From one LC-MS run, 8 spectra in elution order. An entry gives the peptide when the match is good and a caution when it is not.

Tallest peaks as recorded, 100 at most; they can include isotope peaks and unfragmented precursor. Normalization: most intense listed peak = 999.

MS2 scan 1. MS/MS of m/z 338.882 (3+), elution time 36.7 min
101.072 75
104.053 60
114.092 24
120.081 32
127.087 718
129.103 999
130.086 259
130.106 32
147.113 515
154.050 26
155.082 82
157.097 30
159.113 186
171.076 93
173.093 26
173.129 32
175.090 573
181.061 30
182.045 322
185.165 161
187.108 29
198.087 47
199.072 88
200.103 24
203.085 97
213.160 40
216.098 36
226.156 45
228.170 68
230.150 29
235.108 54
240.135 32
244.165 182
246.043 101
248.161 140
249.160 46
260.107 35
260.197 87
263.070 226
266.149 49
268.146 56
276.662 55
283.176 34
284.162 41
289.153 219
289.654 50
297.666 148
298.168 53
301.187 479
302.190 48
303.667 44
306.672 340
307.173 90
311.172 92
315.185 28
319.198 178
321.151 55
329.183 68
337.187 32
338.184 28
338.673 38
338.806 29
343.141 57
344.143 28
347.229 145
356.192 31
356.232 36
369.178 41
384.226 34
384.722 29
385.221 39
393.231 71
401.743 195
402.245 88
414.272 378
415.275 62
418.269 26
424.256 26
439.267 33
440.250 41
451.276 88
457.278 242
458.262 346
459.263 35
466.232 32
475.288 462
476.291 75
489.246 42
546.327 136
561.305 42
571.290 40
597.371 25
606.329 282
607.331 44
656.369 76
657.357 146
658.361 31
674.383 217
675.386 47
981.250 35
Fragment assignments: 147.113 y1 | 248.161 y2 | 319.198 y3 | 418.269 y4 | 475.288 y5 | 546.327 y6 | 674.383 y7 | 401.743 y8^2 | 451.276 y9^2 | 213.160 b2 | 597.371 b6 | 129.103 y1-H2O | 130.086 y1-NH3 | 230.150 y2-H2O | 301.187 y3-H2O | 457.278 y5-H2O | 458.262 y5-NH3 | 656.369 y7-H2O | 657.357 y7-NH3 | 329.183 y7-NH3^2 | 393.231 y8-NH3^2 | 226.156 b4-H2O^2 | 185.165 a2 | 356.192 QAGV internal | 356.232 VKQ internal | 385.221 KQAG internal | 101.072 imm(Q) | 130.106 y1-H2O isotope | 302.190 y3-H2O isotope | 402.245 y8^2 isotope | 459.263 y5-NH3 isotope | 476.291 y5 isotope | 658.361 y7-NH3 isotope | 675.386 y7 isotope
Plausible peptides:
- IVKQAGVATK (prob. 99%)
Theoretical neutral mass: 1013.6233 Da
Explained intensity: 47%

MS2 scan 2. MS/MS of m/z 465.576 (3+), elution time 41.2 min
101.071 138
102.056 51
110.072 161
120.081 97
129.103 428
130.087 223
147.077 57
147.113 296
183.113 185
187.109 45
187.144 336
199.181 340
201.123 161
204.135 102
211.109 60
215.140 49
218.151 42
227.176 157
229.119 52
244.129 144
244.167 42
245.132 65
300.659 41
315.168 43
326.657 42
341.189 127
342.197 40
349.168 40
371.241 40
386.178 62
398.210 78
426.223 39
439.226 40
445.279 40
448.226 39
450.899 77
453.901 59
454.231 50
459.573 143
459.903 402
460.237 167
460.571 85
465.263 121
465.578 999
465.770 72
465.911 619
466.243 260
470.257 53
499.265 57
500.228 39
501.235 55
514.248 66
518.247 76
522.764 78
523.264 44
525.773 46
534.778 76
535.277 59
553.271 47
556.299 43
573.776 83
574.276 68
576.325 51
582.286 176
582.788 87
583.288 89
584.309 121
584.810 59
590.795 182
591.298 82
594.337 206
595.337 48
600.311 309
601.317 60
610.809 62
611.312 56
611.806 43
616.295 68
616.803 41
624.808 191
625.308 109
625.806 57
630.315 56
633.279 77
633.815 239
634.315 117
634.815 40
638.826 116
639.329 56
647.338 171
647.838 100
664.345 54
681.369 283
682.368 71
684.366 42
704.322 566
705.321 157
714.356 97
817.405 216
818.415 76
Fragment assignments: none
Plausible peptides: no peptide assigned

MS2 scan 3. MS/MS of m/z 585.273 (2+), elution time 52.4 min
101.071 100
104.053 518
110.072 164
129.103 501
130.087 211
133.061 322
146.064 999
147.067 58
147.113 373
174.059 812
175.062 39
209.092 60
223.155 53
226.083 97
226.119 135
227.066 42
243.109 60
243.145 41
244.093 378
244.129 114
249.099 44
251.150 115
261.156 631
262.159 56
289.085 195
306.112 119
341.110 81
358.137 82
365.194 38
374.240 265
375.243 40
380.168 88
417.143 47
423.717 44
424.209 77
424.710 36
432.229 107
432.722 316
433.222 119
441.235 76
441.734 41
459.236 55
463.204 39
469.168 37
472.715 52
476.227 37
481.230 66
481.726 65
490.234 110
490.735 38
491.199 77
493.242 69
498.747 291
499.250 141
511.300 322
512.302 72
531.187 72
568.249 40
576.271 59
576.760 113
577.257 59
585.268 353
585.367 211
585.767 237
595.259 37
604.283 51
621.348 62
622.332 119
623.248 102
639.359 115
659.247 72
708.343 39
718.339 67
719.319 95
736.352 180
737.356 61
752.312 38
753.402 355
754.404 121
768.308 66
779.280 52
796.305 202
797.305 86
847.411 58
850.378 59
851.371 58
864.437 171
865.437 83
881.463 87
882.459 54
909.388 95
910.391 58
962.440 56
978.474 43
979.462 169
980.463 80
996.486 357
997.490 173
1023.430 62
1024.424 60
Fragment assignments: 147.113 y1 | 261.156 y2 | 374.240 y3 | 511.300 y4 | 639.359 y5 | 753.402 y6 | 881.463 y7 | 441.235 y7^2 | 996.486 y8 | 498.747 y8^2 | 174.059 b1 | 289.085 b2 | 417.143 b3 | 531.187 b4 | 659.247 b5 | 796.305 b6 | 909.388 b7 | 1023.430 b8 | 129.103 y1-H2O | 130.087 y1-NH3 | 243.145 y2-H2O | 244.129 y2-NH3 | 622.332 y5-NH3 | 864.437 y7-NH3 | 432.722 y7-NH3^2 | 978.474 y8-H2O | 979.462 y8-NH3 | 490.234 y8-NH3^2 | 779.280 b6-NH3 | 146.064 a1 | 768.308 a6 | 576.271 precursor-H2O^2 | 576.760 precursor-NH3^2 | 223.155 HL-CO internal | 243.109 QN internal | 244.093 DQ internal | 251.150 HL internal | 358.137 DQN internal | 365.194 HLN internal | 380.168 NQH internal | 101.071 imm(Q) | 104.053 imm(M) | 110.072 imm(H) | 147.067 a1 isotope | 175.062 b1 isotope | 262.159 y2 isotope | 375.243 y3 isotope | 433.222 y7-NH3^2 isotope | 441.734 y7^2 isotope | 490.735 y8-NH3^2 isotope | 499.250 y8^2 isotope | 512.302 y4 isotope | 577.257 precursor-NH3^2 isotope | 754.404 y6 isotope | 797.305 b6 isotope | 865.437 y7-NH3 isotope | 882.459 y7 isotope | 910.391 b7 isotope | 980.463 y8-NH3 isotope | 997.490 y8 isotope | 1024.424 b8 isotope
Plausible peptides:
- (+42.01)-MDQNQHLNK (prob. 99%)
Theoretical neutral mass: 1168.5295 Da
Explained intensity: 75%

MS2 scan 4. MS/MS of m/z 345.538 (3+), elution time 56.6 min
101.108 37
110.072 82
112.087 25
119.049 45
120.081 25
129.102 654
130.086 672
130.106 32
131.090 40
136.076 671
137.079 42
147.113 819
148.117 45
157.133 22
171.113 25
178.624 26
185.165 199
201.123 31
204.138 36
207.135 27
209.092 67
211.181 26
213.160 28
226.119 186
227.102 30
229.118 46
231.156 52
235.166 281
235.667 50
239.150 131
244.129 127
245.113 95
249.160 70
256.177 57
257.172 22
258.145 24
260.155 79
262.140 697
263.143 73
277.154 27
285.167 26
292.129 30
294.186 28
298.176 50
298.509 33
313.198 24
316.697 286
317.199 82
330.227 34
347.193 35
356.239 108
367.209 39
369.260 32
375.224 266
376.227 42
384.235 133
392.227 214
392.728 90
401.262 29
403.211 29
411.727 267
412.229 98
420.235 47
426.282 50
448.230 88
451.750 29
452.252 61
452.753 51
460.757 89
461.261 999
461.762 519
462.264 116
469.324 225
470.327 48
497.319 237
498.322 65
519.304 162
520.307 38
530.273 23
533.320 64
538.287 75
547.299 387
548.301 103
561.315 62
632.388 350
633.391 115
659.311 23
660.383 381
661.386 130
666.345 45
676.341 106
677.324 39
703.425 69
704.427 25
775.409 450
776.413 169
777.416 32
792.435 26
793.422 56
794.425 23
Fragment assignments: 147.113 y1 | 262.140 y2 | 375.224 y3 | 538.287 y4 | 666.345 y6 | 411.727 y7^2 | 461.261 y8^2 | 213.160 b2 | 369.260 b3 | 426.282 b4 | 497.319 b5 | 249.160 b5^2 | 660.383 b6 | 129.102 y1-H2O | 130.086 y1-NH3 | 244.129 y2-H2O | 245.113 y2-NH3 | 403.211 y7-NH3^2 | 452.252 y8-H2O^2 | 185.165 a2 | 469.324 a5 | 632.388 a6 | 201.123 LD-CO internal | 229.118 LD internal | 256.177 VR internal | 277.154 YL internal | 285.167 RGA internal | 292.129 GAY internal | 313.198 VRG internal | 384.235 VRGA internal | 448.230 RGAY internal | 101.108 imm(K) | 112.087 imm(R-NH3) | 136.076 imm(Y) | 130.106 y1-H2O isotope | 131.090 y1-NH3 isotope | 137.079 imm(Y) isotope | 148.117 y1 isotope | 263.143 y2 isotope | 376.227 y3 isotope | 412.229 y7^2 isotope | 452.753 y8-H2O^2 isotope | 461.762 y8^2 isotope | 462.264 y8^2 2nd isotope | 470.327 a5 isotope | 498.322 b5 isotope | 633.391 a6 isotope | 661.386 b6 isotope
Plausible peptides:
- LVRGAYLDK (prob. 99%)
Theoretical neutral mass: 1033.5920 Da
Explained intensity: 68%

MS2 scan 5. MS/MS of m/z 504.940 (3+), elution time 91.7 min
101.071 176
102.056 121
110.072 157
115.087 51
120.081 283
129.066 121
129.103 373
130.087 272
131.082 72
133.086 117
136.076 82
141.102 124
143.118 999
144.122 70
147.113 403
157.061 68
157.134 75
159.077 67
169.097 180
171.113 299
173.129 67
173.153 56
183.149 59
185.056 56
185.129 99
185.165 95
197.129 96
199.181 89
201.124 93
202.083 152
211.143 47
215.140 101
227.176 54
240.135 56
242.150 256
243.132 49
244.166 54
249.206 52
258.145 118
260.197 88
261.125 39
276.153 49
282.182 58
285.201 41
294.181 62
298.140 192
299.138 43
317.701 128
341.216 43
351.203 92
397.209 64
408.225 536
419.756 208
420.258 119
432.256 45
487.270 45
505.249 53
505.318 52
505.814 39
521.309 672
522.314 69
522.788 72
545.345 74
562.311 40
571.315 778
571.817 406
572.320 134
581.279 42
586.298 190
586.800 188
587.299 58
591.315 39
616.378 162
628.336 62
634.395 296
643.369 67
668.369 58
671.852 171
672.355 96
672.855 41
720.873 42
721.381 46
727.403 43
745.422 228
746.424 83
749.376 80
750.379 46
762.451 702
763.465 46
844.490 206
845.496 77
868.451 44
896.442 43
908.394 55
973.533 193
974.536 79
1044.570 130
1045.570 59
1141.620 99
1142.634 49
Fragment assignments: 147.113 y1 | 276.153 y2 | 432.256 y3 | 545.345 y4 | 616.378 y5 | 745.422 y6 | 844.490 y7 | 973.533 y8 | 487.270 y8^2 | 1044.570 y9 | 522.788 y9^2 | 1141.620 y10 | 571.315 y10^2 | 628.336 y11^2 | 671.852 y12^2 | 171.113 b2 | 258.145 b3 | 129.103 y1-H2O | 130.087 y1-NH3 | 727.403 y6-H2O | 562.311 y10-H2O^2 | 240.135 b3-H2O | 143.118 a2 | 298.140 PAE internal | 299.138 SNP internal | 397.209 PAEV internal | 102.056 imm(E) | 144.122 a2 isotope | 571.817 y10^2 isotope | 572.320 y10^2 2nd isotope | 672.355 y12^2 isotope | 672.855 y12^2 2nd isotope | 746.424 y6 isotope | 845.496 y7 isotope | 974.536 y8 isotope | 1045.570 y9 isotope
Plausible peptides:
- GLSNPAEVEALREK (prob. 99%)
Theoretical neutral mass: 1511.7944 Da
Explained intensity: 46%

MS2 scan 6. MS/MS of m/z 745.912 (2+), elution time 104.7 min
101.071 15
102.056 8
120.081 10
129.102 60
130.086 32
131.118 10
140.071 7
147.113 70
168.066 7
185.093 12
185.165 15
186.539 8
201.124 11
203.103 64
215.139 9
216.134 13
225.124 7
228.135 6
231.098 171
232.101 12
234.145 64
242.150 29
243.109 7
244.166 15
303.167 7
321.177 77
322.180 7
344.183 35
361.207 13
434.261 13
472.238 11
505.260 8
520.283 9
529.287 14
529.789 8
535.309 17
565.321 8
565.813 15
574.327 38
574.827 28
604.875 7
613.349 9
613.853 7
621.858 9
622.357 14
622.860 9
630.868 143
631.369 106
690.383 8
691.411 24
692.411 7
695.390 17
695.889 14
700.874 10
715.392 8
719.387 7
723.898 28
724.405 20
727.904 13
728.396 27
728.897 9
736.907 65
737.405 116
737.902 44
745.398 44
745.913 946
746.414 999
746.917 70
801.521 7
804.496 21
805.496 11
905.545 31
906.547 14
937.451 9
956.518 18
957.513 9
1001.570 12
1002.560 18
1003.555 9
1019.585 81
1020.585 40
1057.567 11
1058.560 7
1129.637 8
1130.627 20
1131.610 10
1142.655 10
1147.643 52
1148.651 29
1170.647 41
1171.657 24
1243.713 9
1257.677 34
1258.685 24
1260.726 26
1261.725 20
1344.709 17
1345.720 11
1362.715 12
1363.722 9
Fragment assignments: 147.113 y1 | 234.145 y2 | 321.177 y3 | 434.261 y4 | 535.309 y5 | 691.411 y6 | 804.496 y7 | 905.545 y8 | 1019.585 y9 | 1147.643 y10 | 574.327 y10^2 | 1260.726 y11 | 630.868 y11^2 | 695.390 y12^2 | 231.098 b2 | 344.183 b3 | 472.238 b4 | 956.518 b8 | 1057.567 b9 | 529.287 b9^2 | 1170.647 b10 | 1257.677 b11 | 1344.709 b12 | 129.102 y1-H2O | 130.086 y1-NH3 | 216.134 y2-H2O | 303.167 y3-H2O | 1001.570 y9-H2O | 1002.560 y9-NH3 | 1129.637 y10-H2O | 1130.627 y10-NH3 | 565.321 y10-H2O^2 | 565.813 y10-NH3^2 | 1243.713 y11-NH3 | 621.858 y11-H2O^2 | 622.357 y11-NH3^2 | 520.283 b9-H2O^2 | 203.103 a2 | 1142.655 a10 | 736.907 precursor-H2O^2 | 737.405 precursor-NH3^2 | 745.913 precursor^2 | 201.124 LS internal | 215.139 TL internal | 242.150 LQ internal | 243.109 QN internal | 101.071 imm(Q) | 102.056 imm(E) | 232.101 b2 isotope | 322.180 y3 isotope | 529.789 b9^2 isotope | 574.827 y10^2 isotope | 622.860 y11-NH3^2 isotope | 631.369 y11^2 isotope | 692.411 y6 isotope | 695.889 y12^2 isotope | 737.902 precursor-NH3^2 isotope | 746.414 precursor^2 isotope | 746.917 precursor^2 2nd isotope | 805.496 y7 isotope | 906.547 y8 isotope | 957.513 b8 isotope | 1003.555 y9-NH3 isotope | 1020.585 y9 isotope | 1148.651 y10 isotope | 1171.657 b10 isotope | 1258.685 b11 isotope | 1261.725 y11 isotope | 1345.720 b12 isotope
Plausible peptides:
- TELQNTLRTLSSK (prob. 99%)
Theoretical neutral mass: 1489.8100 Da
Explained intensity: 92%

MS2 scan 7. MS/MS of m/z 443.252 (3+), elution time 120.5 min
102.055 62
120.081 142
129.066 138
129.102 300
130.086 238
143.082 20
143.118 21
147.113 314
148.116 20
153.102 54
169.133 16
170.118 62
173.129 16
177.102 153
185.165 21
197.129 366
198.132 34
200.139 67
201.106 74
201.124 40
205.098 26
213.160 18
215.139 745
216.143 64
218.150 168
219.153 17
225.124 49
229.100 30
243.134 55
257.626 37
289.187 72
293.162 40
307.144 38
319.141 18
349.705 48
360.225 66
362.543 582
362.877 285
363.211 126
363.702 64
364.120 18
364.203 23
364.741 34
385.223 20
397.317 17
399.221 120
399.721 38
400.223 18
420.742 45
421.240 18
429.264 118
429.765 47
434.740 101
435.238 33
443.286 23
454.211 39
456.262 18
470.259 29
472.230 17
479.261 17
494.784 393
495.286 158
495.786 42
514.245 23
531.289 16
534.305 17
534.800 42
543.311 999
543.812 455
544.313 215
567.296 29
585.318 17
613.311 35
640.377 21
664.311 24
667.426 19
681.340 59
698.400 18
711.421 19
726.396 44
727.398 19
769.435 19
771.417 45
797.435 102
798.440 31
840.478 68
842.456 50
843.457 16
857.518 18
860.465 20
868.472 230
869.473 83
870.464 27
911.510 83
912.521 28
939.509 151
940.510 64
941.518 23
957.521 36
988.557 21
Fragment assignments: 147.113 y1 | 218.150 y2 | 289.187 y3 | 360.225 y4 | 364.741 y7^2 | 857.518 y8 | 429.264 y8^2 | 988.557 y9 | 494.784 y9^2 | 543.311 y10^2 | 362.543 y10^3 | 243.134 b2 | 129.102 y1-H2O | 130.086 y1-NH3 | 200.139 y2-H2O | 201.124 y2-NH3 | 534.305 y10-H2O^2 | 534.800 y10-NH3^2 | 225.124 b2-H2O | 102.055 a1 | 215.139 a2 | 143.082 AA internal | 185.165 VI-CO internal | 201.106 PM-CO internal | 213.160 VI internal | 229.100 PM internal | 514.245 PMER internal | 613.311 PMERV internal | 726.396 PMERVI internal | 148.116 y1 isotope | 216.143 a2 isotope | 219.153 y2 isotope | 362.877 y10^3 isotope | 363.211 y10^3 2nd isotope | 429.765 y8^2 isotope | 495.286 y9^2 isotope | 495.786 y9^2 2nd isotope | 543.812 y10^2 isotope | 544.313 y10^2 2nd isotope | 727.398 PMERVI internal isotope
Plausible peptides:
- EIPMERVIAAAK (prob. 99%)
Theoretical neutral mass: 1326.7330 Da
Explained intensity: 66%

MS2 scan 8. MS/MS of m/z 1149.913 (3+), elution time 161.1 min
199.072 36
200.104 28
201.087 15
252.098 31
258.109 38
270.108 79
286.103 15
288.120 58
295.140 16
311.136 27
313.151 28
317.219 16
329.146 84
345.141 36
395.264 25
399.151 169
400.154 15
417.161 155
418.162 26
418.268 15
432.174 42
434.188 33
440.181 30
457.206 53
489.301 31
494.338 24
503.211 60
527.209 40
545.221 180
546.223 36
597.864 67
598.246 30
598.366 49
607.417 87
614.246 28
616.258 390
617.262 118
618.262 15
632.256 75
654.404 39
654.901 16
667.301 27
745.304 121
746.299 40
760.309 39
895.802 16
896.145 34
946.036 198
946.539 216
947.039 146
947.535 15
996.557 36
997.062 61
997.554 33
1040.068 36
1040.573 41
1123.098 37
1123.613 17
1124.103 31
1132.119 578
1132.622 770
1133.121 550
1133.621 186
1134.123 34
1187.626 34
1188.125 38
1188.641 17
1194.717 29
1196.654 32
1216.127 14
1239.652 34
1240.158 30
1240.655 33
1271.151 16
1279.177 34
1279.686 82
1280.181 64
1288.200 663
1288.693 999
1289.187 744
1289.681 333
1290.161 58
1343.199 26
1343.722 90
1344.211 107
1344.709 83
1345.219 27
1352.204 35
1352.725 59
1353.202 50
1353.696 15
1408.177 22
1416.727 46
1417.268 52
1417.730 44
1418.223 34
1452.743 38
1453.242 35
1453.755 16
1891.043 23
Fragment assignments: 317.219 y3 | 418.268 y4 | 489.301 y5 | 1194.717 y11 | 597.864 y11^2 | 654.404 y12^2 | 1891.043 y18 | 946.036 y18^2 | 996.557 y19^2 | 1040.068 y20^2 | 1132.119 y22^2 | 1239.652 y24^2 | 1288.200 y25^2 | 1352.204 y26^2 | 1416.727 y27^2 | 201.087 b2 | 288.120 b3 | 417.161 b4 | 545.221 b5 | 616.258 b6 | 745.304 b7 | 1123.098 y22-H2O^2 | 1123.613 y22-NH3^2 | 1187.626 y23-NH3^2 | 1279.177 y25-H2O^2 | 1279.686 y25-NH3^2 | 1343.199 y26-H2O^2 | 1343.722 y26-NH3^2 | 270.108 b3-H2O | 399.151 b4-H2O | 527.209 b5-H2O | 598.246 b6-H2O | 200.104 QA internal | 258.109 EQ internal | 295.140 QPS-H2O internal | 311.136 EQA-H2O internal | 313.151 QPS internal | 329.146 EQA internal | 345.141 SEQ internal | 395.264 PLIA internal | 432.174 SSEQ internal | 457.206 QAEQ internal | 400.154 b4-H2O isotope | 418.162 b4 isotope | 546.223 b5 isotope | 598.366 y11^2 isotope | 617.262 b6 isotope | 618.262 b6 2nd isotope | 654.901 y12^2 isotope | 946.539 y18^2 isotope | 947.039 y18^2 2nd isotope | 947.535 y18^2 3rd isotope | 997.062 y19^2 isotope | 1040.573 y20^2 isotope | 1132.622 y22^2 isotope | 1133.121 y22^2 2nd isotope | 1133.621 y22^2 3rd isotope | 1188.125 y23-NH3^2 isotope | 1240.158 y24^2 isotope | 1240.655 y24^2 2nd isotope | 1280.181 y25-NH3^2 isotope | 1288.693 y25^2 isotope | 1289.187 y25^2 2nd isotope | 1289.681 y25^2 3rd isotope
Plausible peptides:
- (+42.01)-ASSEQAEQPSQPSSTPGSENVLPREPLIATAVK (prob. 99%)
Theoretical neutral mass: 3446.7165 Da
Explained intensity: 86%

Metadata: Material from Homo sapiens was analysed. Proteins were cut into peptides with trypsin. Fragmented using HCD.